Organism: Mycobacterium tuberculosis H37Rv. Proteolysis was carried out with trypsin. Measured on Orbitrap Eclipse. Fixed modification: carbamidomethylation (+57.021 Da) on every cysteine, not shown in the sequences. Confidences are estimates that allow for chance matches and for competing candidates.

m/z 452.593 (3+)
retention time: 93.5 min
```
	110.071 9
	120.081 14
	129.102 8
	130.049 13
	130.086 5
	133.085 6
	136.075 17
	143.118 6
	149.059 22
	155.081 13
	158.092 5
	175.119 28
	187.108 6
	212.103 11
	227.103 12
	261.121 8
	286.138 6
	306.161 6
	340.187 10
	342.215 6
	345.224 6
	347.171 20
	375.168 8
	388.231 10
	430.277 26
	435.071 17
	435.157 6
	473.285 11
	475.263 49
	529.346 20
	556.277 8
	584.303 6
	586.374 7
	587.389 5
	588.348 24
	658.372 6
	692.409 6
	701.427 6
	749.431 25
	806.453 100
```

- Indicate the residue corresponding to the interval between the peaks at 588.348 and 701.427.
  That is a gap of 113.079, so it matches leucine or isoleucine (L/I) (residue mass 113.084).

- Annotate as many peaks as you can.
  175.119 is y1 +R | 388.231 is y4 +AAA | 475.263 is y5 +S | 588.348 is y6 +L | 701.427 is y7 +L | 286.138 is b3 +VDA | 584.303 is b7 | 158.092 is y1-17 | 342.215 is y7-18^2 | 187.108 is a2

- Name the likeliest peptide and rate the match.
  1. VDAVGAAALLSAAAR 99%

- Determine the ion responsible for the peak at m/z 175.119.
  The peak at m/z 175.119 belongs to y1, i.e. the last residue (R), charge 1+.

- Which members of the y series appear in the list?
  y1, y4, y5, y6 and y7.

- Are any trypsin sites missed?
  None were missed.